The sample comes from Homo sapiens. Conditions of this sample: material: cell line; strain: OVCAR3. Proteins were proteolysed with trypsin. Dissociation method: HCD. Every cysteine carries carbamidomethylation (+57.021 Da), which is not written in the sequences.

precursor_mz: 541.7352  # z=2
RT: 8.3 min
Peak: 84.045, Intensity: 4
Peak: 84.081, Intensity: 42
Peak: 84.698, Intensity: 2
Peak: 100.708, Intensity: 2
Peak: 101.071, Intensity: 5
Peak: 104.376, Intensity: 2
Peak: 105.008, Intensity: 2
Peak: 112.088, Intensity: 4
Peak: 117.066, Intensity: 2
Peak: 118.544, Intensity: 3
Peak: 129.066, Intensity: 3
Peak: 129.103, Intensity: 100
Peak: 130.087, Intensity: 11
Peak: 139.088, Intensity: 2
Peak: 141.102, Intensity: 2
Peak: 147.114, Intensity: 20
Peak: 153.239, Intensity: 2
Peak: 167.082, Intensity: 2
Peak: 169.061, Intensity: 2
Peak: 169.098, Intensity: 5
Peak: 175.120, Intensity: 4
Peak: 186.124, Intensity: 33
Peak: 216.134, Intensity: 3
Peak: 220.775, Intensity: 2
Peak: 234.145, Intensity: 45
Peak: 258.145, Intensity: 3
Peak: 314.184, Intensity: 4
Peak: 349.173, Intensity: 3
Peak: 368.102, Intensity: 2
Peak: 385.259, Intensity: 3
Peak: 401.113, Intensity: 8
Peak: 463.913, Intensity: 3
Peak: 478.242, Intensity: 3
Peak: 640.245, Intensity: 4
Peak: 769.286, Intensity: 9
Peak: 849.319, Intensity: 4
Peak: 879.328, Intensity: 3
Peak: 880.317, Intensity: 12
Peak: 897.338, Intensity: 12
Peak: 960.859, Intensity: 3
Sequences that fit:
1. GKQECMDSK [99%]
Modifications: only the fixed ones | Molecular formula: C41H71N13O17S2 | Precursor mass error: +2.4 ppm | Bonds covered: 6 of 8 | Protein's organism: Homo sapiens | Observed mass: 1081.456 Da | Order not shown by the fragments: G1-K2, C5-M6
Fragment matches: [(147.114, "y(1)"), (234.145, "y(2)"), (349.173, "y(3)"), (640.245, "y(5)"), (769.286, "y(6)"), (897.338, "y(7)"), (186.124, "b(2)"), (314.184, "b(3)"), (849.319, "b(7)"), (129.103, "y(1)-H2O"), (130.087, "y(1)-NH3"), (216.134, "y(2)-H2O"), (879.328, "y(7)-H2O"), (880.317, "y(7)-NH3"), (169.098, "b(2)-NH3"), (84.045, "imm. E-H2O"), (84.081, "imm. K-NH3"), (101.071, "imm. Q")]